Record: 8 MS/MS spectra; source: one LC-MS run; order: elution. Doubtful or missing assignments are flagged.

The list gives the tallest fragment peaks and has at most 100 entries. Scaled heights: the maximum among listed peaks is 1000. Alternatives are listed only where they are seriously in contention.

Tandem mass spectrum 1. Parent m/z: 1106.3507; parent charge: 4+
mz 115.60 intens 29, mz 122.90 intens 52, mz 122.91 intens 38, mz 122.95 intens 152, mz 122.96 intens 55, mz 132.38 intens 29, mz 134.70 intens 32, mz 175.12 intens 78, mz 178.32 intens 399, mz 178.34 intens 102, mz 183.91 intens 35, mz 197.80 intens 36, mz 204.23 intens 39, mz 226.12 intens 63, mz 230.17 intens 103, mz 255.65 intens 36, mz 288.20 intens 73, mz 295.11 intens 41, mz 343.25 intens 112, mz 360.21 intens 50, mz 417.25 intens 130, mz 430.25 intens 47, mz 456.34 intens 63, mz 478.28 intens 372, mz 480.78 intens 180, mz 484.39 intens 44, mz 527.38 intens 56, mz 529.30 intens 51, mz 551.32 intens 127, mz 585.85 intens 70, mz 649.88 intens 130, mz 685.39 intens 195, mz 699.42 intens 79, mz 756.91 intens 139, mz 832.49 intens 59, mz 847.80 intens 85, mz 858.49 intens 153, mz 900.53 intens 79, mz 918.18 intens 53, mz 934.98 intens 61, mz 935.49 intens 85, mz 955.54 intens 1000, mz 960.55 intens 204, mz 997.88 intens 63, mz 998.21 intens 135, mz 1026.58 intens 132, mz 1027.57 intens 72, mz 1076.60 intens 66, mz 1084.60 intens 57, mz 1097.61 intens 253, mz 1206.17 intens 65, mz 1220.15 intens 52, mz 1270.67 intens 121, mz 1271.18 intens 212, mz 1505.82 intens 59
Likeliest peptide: [+229.1629]-SPHPAIQPLQAPQPAVHVQGQEPLTASMLAAAPPQEQK[+229.1629] picked at isotope +1 [high]
Peaks accounted for: y(5) 858.49 | y(6) 955.54 | y(6)^2 478.28 | y(7) 1026.58 | y(8) 1097.61 | b(3) 551.32 | b(5)^2 360.21 | b(6) 832.49 | b(7) 960.55 | b(7)^2 480.78 | b(8)^2 529.30 | b(9)^2 585.85 | b(10)^2 649.88 | b(11)^2 685.39 | b(21)^2 1206.17 | b(22)^2 1270.67 | QP internal 226.12 | tag ion 230.17 | b(22)^2 M+1 1271.18

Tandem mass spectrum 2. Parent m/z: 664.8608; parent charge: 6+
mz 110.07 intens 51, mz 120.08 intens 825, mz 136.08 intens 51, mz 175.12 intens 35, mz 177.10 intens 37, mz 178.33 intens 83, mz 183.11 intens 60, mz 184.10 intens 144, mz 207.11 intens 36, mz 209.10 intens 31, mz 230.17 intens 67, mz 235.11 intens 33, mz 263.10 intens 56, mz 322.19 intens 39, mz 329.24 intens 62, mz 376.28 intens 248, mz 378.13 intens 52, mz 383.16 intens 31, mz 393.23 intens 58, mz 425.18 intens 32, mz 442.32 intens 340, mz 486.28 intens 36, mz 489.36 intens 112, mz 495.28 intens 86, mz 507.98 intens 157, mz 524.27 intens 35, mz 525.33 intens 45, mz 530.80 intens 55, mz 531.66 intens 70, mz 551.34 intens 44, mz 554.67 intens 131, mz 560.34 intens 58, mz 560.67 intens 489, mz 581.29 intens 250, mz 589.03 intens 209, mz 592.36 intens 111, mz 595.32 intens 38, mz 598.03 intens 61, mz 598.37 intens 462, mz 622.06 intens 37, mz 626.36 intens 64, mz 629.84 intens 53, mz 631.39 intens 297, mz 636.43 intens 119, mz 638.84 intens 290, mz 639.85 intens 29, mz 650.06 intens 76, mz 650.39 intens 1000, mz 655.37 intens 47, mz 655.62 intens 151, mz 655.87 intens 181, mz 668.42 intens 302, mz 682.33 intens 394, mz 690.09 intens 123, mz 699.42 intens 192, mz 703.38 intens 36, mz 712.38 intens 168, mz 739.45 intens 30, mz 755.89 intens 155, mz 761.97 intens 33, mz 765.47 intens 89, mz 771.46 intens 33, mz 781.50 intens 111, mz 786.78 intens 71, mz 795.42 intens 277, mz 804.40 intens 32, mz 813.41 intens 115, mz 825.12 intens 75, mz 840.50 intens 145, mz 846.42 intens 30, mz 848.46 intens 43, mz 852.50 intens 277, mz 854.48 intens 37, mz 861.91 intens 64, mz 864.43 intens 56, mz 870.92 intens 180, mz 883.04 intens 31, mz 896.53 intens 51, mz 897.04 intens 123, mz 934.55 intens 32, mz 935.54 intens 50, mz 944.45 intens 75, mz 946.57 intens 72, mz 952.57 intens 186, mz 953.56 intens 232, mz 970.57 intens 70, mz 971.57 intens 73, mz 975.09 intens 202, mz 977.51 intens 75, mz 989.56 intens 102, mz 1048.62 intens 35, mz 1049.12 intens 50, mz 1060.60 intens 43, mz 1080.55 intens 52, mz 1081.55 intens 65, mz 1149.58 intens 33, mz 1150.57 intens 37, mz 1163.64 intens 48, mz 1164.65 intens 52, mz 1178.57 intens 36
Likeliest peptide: [+229.1629]-K[+229.1629]FISDK[+229.1629]DASIVGFFDDSFSEAHSEFLK[+229.1629] picked at isotope +1 [very high]
Peaks accounted for: y(1) 376.28 | y(2) 489.36 | y(3) 636.43 | y(4) 765.47 | y(5) 852.50 | y(6) 989.56 | y(6)^2 495.28 | y(7) 1060.60 | y(7)^2 530.80 | y(8)^2 595.32 | y(9)^2 638.84 | y(10)^2 712.38 | y(11)^2 755.89 | y(12)^2 813.41 | y(13)^2 870.92 | y(14)^2 944.45 | b(5)^2 525.33 | b(7)^3 507.98 | b(8)^3 531.66 | b(9)^2 840.50 | b(9)^3 560.67 | b(10)^2 897.04 | b(10)^3 598.37 | b(11)^2 946.57 | b(11)^3 631.39 | b(12)^2 975.09 | b(12)^3 650.39 | b(13)^2 1048.62 | b(13)^3 699.42 | b(15)^3 786.78 | b(16)^3 825.12 | y(6)-H2O^2 486.28 | y(9)-H2O^2 629.84 | y(10)-H2O^2 703.38 | y(12)-H2O^2 804.40 | y(13)-H2O^2 861.91 | SF-CO internal 207.11 | AH internal 209.10 | SF internal 235.11 | FD internal 263.10 | FDD internal 378.13 | SEAH internal 425.18 | immonium H 110.07 | immonium F 120.08 | tag ion 230.17 | b(13)^2 M+1 1049.12

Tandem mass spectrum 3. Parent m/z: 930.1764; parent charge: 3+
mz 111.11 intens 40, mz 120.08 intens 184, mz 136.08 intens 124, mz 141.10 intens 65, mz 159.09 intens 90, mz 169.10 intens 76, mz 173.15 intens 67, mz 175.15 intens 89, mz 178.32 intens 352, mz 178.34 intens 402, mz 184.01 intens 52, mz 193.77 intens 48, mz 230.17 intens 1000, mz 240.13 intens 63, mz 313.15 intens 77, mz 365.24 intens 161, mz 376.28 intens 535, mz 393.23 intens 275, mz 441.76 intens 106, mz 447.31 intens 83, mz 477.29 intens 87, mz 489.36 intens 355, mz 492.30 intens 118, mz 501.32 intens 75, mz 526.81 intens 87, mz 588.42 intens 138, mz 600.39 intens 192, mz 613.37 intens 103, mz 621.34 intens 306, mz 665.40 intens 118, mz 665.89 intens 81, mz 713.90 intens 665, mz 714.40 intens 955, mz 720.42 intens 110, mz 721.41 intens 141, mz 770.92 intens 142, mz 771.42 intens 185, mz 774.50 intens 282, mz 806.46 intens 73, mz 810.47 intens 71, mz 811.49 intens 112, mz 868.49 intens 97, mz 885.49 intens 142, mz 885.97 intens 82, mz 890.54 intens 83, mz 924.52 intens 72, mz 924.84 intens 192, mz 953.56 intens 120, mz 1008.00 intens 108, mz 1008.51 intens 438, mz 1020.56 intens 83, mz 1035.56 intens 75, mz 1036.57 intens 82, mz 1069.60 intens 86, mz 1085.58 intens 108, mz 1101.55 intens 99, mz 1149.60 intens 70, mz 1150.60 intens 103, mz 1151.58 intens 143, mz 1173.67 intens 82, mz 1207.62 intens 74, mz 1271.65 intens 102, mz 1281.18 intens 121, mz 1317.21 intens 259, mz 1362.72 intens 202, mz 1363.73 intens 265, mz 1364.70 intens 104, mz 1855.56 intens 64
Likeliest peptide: [+229.1629]-YVEVFK[+229.1629]SN[+0.9840]NVEMDWVLK[+229.1629] [high]
Peaks accounted for: y(1) 376.28 | y(2) 489.36 | y(3) 588.42 | y(4) 774.50 | y(6) 1020.56 | y(7) 1149.60 | y(9) 1362.72 | b(1) 393.23 | b(2) 492.30 | b(3) 621.34 | b(4) 720.42 | b(8)^2 713.90 | b(9)^2 770.92 | b(13)^2 1008.00 | b(15)^2 1150.60 | a(1) 365.24 | precursor-NH3^3 924.52 | immonium F 120.08 | immonium Y 136.08 | immonium W 159.09 | tag ion 230.17 | b(8)^2 M+1 714.40 | b(9)^2 M+1 771.42 | y(9) M+1 1363.73

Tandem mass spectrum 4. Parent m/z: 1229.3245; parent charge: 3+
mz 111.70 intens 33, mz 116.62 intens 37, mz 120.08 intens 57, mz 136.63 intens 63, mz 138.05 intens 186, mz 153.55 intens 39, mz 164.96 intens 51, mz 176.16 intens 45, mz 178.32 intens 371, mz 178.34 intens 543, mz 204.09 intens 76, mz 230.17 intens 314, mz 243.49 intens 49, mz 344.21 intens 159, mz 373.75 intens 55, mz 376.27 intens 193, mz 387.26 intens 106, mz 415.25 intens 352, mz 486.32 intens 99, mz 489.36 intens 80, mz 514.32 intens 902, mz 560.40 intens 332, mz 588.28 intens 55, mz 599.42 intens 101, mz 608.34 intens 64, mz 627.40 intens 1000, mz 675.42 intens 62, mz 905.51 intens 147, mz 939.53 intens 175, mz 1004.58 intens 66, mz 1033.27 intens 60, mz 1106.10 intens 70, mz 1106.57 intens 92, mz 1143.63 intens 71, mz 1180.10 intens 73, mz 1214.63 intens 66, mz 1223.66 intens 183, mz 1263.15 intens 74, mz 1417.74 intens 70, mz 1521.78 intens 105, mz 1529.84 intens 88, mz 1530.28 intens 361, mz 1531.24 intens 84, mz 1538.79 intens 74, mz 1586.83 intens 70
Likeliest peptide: [+229.1629]-NAVIPQYQALFSMDK[+229.1629]C[+57.0215]ELNVTEDALK[+229.1629] picked at isotope +1 [moderate]; [+229.1629]-NAVIPQYQALFSMDK[+229.1629]C[+57.0215]ELN[+0.9840]VTEDALK[+229.1629] [very low]
A deamidated peptide is hard to tell from a heavier isotope of the unmodified one.
Peaks accounted for under the best match: y(1) 376.27 | y(2) 489.36 | y(3) 560.40 | y(4) 675.42 | y(6) 905.51 | y(7) 1004.58 | y(12)^2 939.53 | b(1) 344.21 | b(2) 415.25 | b(3) 514.32 | b(4) 627.40 | b(8) 1143.63 | y(18)-NH3^2 1263.15 | a(2) 387.26 | a(3) 486.32 | immonium F 120.08 | tag ion 230.17

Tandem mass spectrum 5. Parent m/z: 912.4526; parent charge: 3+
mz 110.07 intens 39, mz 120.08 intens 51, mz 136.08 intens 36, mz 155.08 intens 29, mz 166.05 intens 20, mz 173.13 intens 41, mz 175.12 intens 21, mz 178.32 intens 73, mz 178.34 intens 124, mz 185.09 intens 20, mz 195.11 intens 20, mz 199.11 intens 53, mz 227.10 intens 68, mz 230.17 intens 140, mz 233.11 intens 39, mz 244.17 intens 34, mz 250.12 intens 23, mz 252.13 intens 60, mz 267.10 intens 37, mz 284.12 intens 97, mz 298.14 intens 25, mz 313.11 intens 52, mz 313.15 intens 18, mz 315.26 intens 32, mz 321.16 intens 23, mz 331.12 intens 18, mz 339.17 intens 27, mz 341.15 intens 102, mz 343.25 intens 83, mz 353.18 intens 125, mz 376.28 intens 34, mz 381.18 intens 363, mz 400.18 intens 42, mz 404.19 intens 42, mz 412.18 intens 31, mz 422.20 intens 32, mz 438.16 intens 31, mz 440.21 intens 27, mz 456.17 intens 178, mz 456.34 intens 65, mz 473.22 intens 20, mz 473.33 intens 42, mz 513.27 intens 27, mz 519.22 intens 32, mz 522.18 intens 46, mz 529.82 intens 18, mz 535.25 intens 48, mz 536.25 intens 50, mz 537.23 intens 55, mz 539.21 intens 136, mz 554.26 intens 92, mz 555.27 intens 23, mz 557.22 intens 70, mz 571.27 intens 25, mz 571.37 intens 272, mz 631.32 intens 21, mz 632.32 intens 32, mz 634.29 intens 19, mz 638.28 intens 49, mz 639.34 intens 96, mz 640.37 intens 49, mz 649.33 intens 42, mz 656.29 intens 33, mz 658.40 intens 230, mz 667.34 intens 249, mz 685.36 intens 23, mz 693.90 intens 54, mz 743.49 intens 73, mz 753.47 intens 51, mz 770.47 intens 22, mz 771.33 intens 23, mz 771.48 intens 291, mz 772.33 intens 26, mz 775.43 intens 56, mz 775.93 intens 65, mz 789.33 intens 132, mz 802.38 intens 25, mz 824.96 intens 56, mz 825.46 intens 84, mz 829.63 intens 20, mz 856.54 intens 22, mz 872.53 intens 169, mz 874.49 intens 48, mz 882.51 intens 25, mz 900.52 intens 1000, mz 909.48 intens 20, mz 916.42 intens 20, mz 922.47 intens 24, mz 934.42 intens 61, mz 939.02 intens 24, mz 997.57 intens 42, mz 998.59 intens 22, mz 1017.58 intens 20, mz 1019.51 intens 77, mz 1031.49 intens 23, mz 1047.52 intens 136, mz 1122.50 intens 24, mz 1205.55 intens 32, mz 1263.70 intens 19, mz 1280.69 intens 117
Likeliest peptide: [+229.1629]-LLDSLEPPGEPGPSTNIPENDTVD [high]
Peaks accounted for: y(2) 233.11 | y(7) 789.33 | b(1) 343.25 | b(2) 456.34 | b(3) 571.37 | b(4) 658.40 | b(5) 771.48 | b(6) 900.52 | b(7) 997.57 | b(10) 1280.69 | b(5)-H2O 753.47 | b(6)-H2O 882.51 | a(1) 315.26 | a(5) 743.49 | a(6) 872.53 | PPG internal 252.13 | PGE internal 284.12 | PGPS internal 339.17 | PEN internal 341.15 | EPPG internal 381.18 | PSTN internal 400.18 | PGPST internal 440.21 | PEND internal 456.17 | PSTNI internal 513.27 | PPGEPG internal 535.25 | PGPSTN internal 554.26 | PENDT internal 557.22 | PENDTV internal 656.29 | tag ion 230.17

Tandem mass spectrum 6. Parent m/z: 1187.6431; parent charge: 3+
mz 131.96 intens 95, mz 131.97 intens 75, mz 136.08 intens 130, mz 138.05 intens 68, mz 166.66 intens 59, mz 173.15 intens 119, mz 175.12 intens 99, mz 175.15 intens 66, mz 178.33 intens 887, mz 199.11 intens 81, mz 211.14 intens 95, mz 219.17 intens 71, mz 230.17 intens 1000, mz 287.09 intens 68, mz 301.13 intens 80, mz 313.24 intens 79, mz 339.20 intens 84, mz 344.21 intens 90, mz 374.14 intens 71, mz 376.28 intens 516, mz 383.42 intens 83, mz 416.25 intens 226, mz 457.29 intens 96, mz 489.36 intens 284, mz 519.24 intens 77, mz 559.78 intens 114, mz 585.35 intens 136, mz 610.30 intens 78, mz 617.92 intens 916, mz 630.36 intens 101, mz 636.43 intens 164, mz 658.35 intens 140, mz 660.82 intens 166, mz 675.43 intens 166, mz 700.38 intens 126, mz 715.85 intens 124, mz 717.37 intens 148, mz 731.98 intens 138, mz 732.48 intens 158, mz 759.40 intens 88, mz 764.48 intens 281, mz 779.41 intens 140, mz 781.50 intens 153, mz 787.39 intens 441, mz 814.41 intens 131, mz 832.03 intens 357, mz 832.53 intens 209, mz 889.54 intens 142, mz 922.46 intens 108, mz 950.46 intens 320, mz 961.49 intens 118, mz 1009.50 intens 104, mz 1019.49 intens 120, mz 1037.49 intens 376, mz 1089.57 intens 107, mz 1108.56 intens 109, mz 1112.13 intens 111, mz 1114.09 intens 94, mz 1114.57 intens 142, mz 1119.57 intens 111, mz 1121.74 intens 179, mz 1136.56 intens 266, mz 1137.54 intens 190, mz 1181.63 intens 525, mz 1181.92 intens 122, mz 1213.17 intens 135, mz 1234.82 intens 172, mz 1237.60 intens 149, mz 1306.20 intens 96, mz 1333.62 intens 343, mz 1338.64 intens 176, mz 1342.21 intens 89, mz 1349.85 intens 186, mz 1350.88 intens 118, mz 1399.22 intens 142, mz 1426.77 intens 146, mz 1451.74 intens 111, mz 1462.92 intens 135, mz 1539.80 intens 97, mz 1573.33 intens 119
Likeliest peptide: [+229.1629]-WGGQEYSVTTLSEDDTVLDLK[+229.1629]QFLK[+229.1629] picked at isotope +1 [very high]
Peaks accounted for: y(1) 376.28 | y(2) 489.36 | y(3) 636.43 | y(4) 764.48 | y(5) 1121.74 | y(6) 1234.82 | y(6)^2 617.92 | y(7) 1349.85 | y(7)^2 675.43 | y(8) 1462.92 | y(8)^2 731.98 | y(9)^2 781.50 | y(10)^2 832.03 | y(11)^2 889.54 | b(1) 416.25 | b(4) 658.35 | b(5) 787.39 | b(6) 950.46 | b(7) 1037.49 | b(8) 1136.56 | b(9) 1237.60 | b(10) 1338.64 | b(11) 1451.74 | b(7)-H2O 1019.49 | a(4) 630.36 | a(5) 759.40 | a(6) 922.46 | a(8) 1108.56 | precursor-NH3^3 1181.63 | immonium Y 136.08 | tag ion 230.17 | y(8)^2 M+1 732.48

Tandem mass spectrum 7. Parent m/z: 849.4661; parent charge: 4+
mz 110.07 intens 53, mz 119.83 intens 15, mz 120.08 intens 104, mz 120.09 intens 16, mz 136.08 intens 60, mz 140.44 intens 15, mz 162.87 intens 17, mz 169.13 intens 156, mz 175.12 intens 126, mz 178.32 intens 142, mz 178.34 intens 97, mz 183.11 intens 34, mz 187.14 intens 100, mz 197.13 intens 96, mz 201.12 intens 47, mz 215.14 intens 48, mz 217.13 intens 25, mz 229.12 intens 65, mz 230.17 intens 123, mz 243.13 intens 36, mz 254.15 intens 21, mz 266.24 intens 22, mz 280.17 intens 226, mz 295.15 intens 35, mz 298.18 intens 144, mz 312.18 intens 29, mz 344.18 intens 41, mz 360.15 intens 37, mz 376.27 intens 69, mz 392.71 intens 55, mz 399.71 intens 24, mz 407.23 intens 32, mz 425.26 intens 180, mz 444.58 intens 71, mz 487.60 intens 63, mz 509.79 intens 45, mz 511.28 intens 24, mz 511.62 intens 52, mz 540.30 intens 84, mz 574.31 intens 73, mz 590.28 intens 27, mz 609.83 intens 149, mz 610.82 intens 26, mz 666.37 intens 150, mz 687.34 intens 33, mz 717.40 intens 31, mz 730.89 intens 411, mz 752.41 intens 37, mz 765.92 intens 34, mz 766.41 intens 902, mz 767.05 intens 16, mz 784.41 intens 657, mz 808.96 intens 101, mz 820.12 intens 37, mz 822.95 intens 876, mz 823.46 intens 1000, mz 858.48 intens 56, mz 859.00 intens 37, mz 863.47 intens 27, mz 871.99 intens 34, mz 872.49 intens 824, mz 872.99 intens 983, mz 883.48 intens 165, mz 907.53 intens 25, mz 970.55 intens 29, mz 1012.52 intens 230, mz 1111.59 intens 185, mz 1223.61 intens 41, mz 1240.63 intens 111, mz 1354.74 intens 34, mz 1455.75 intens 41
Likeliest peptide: [+229.1629]-C[+57.0215]EAAK[+229.1629]EALEALVPVTIEVEVPFDLHR picked at isotope +1 [very high]
Peaks accounted for: y(1) 175.12 | y(2) 312.18 | y(3) 425.26 | y(5)^2 344.18 | y(6) 784.41 | y(6)^2 392.71 | y(7) 883.48 | y(8) 1012.52 | y(9) 1111.59 | y(10) 1240.63 | b(3) 590.28 | b(5)^2 509.79 | b(6)^2 574.31 | b(7)^2 609.83 | b(8)^2 666.37 | b(9)^2 730.89 | b(10)^2 766.41 | b(11)^2 822.95 | b(12)^2 872.49 | b(14)^2 970.55 | y(2)-NH3 295.15 | y(10)-NH3 1223.61 | VP-CO internal 169.13 | VT-H2O internal 183.11 | TI-CO internal 187.14 | VP internal 197.13 | VT internal 201.12 | TI internal 215.14 | EV internal 229.12 | LE internal 243.13 | PVT-H2O internal 280.17 | PVT internal 298.18 | PFD internal 360.15 | immonium H 110.07 | immonium F 120.08 | tag ion 230.17 | b(11)^2 M+1 823.46 | b(12)^2 M+1 872.99

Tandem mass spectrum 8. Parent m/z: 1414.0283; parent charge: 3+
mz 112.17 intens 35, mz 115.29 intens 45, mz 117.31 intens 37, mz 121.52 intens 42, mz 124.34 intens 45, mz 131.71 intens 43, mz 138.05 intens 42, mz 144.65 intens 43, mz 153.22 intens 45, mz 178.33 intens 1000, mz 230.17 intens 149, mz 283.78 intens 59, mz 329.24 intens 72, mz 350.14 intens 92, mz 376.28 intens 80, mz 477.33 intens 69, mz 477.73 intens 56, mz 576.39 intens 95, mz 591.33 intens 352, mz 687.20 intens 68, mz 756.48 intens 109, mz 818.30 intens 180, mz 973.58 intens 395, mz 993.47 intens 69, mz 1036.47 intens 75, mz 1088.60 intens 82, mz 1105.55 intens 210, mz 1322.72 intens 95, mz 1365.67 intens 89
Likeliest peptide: [+229.1629]-VFDPSC[+57.0215]GLPYYWN[+0.9840]ADTDLVSWLSPHDPNSVVTK[+229.1629] picked at isotope +1 [high]
Peaks accounted for: y(1) 376.28 | y(2) 477.33 | y(3) 576.39 | y(7) 973.58 | y(10) 1322.72 | b(1) 329.24 | b(3) 591.33 | b(8) 1105.55 | b(10) 1365.67 | PHD internal 350.14 | tag ion 230.17

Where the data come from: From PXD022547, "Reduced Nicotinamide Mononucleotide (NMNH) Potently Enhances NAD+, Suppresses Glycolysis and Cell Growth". The origin of the sample is Homo sapiens. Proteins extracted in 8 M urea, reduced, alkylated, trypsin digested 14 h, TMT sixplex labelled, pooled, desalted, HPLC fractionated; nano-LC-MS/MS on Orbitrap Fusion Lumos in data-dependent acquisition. Sample details: material: cultured cells. The protease used was trypsin. MS/MS on Orbitrap Fusion Lumos, fragmentation by HCD.